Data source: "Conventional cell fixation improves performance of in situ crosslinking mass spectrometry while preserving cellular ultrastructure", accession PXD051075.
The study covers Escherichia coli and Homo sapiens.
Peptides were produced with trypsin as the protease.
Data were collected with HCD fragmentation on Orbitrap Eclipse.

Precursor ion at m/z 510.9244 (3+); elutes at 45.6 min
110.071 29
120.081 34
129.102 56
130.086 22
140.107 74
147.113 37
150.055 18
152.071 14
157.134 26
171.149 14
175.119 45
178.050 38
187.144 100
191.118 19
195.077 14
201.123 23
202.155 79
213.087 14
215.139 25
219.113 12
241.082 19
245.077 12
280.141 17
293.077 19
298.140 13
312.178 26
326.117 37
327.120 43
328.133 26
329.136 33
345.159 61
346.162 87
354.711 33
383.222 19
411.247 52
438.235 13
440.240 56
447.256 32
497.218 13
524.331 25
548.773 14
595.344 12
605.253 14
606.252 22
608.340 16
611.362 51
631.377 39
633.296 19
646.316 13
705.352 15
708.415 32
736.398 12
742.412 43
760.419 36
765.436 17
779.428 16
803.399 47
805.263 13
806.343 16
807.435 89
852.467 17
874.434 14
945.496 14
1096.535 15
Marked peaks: 129.102: y(1)-H2O | 130.086: y(1)-NH3 | 147.113: y(1) | 447.256: y(4) | 497.218: b(6)-H2O | 631.377: y(5) | 742.412: y(6)-H2O | 760.419: y(6) | 945.496: y(9)
Matches:
  MGPGATAGGAEK(+56.03)SNVK: 0.40
  anything else: 0.60